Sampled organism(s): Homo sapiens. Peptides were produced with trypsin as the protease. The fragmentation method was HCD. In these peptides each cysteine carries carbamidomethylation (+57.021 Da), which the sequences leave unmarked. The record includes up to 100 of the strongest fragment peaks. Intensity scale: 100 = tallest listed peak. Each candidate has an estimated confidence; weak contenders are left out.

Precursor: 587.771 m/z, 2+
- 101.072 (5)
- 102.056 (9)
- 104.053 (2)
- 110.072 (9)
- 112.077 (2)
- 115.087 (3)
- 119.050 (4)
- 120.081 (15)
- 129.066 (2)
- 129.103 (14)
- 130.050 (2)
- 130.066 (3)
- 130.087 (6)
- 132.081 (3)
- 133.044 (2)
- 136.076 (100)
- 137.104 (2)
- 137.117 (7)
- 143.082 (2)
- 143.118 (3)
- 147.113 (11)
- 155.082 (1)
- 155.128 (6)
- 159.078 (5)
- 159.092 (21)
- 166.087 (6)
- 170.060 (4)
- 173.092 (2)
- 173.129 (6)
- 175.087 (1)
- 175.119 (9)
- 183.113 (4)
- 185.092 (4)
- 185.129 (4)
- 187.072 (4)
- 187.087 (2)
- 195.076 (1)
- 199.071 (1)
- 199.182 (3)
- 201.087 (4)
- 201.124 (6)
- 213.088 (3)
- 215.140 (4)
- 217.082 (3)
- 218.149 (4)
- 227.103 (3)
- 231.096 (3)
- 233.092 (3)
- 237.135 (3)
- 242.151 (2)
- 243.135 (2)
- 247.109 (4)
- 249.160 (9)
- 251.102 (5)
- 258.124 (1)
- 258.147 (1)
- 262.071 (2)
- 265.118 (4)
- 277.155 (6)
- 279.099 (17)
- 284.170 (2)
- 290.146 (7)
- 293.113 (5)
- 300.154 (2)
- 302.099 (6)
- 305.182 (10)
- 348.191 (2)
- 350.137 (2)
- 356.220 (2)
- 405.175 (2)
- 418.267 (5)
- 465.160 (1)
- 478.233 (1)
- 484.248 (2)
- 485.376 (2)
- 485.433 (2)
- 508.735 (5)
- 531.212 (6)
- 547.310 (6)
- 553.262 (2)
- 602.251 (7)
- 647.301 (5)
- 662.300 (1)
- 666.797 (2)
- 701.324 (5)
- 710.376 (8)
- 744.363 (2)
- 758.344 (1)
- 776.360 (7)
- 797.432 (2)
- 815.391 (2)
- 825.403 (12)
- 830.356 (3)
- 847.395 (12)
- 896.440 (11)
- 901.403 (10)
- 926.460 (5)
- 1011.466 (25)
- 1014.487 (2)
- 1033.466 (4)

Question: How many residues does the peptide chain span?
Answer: Number of residues: 10.

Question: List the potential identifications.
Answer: {"YN(deam)ADYELSAK": "confident"}

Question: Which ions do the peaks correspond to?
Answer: 136.076 -> immonium Y, 1011.466 -> y9, 279.099 -> b2, 129.103 -> y1-H2O, 825.403 -> y7, 896.440 -> y8, 147.113 -> y1, 305.182 -> y3, 102.056 -> immonium E, 710.376 -> y6, 130.087 -> y1-NH3, 201.124 -> y2-NH3, 547.310 -> y5, 302.099 -> int. N(deam)AD, 418.267 -> y4, 159.078 -> int. SA, 251.102 -> a2, 293.113 -> int. YE, 265.118 -> int. YE-CO, 215.140 -> int. EL-CO, 218.149 -> y2, 187.072 -> int. N(deam)A, 243.135 -> int. EL, 350.137 -> b3, 262.071 -> b2-NH3, 465.160 -> b4

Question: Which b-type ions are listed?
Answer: b2, b3 and b4.